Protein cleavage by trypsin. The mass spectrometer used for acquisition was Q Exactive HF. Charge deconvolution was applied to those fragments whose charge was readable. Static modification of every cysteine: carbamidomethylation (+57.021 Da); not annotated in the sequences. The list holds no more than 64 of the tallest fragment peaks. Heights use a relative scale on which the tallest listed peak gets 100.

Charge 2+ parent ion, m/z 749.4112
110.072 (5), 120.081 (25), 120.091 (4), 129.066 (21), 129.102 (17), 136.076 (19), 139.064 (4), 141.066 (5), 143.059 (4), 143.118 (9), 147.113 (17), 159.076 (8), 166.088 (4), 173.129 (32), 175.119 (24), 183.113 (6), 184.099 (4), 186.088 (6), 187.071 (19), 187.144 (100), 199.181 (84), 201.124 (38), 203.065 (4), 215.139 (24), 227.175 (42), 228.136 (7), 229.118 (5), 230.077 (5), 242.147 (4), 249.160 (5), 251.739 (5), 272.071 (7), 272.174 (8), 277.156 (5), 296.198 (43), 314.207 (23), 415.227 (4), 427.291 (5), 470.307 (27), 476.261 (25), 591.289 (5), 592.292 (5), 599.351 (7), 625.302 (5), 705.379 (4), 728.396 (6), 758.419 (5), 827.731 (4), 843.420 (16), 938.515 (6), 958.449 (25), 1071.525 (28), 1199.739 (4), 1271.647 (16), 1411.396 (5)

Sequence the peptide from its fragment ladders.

The neutral mass calculated from the precursor m/z 749.4112 and charge 2+ is 1496.808 Da.

Reading the y ions from the C-terminus, with water plus a proton (19.018) as the start:
y1 175.119: +156.101 = R
y? 470.307: +295.188 = a gap, not read here
y? 599.351: +129.044 = E
y? 728.396: +129.045 = E
y? 843.420: +115.024 = D
y? 958.449: +115.029 = D
y? 1071.525: +113.076 = L/I
y? 1271.647: +200.122 = a gap consistent with L/I + S, or T + V
The gap from the last y ion to the whole peptide (MH+) is 226.17, which corresponds to a gap consistent with L/I + L/I

b series from the N-terminal end, starting value H+ (1.007):
b2 227.175: +226.168 = a gap consistent with L/I + L/I
b3 314.207: +87.032 = S
b4 427.291: +113.084 = L/I

That gives [226.168 Da]SLLDDEE[295.188 Da]R; these steps do not settle the rest. Leu and Ile weigh the same, so both are written L.

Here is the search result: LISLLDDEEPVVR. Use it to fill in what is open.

226.168 = LI (calculated 226.168)
295.188 = PVV (calculated 295.190)
Whole peptide: calculated 1496.809 Da, measured 1496.808.

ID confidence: 99%
Fragment matches:
- 173.129: internal-IS-CO
- 175.119: y_1
- 183.113: internal-IS-H2O
- 199.181: a_2
- 201.124: internal-IS
- 227.175: b_2
- 229.118: internal-LD
- 296.198: b_3-H2O
- 314.207: b_3
- 427.291: b_4
- 470.307: y_4
- 599.351: y_5
- 728.396: y_6
- 843.420: y_7
- 958.449: y_8
- 1071.525: y_9
- 1271.647: y_11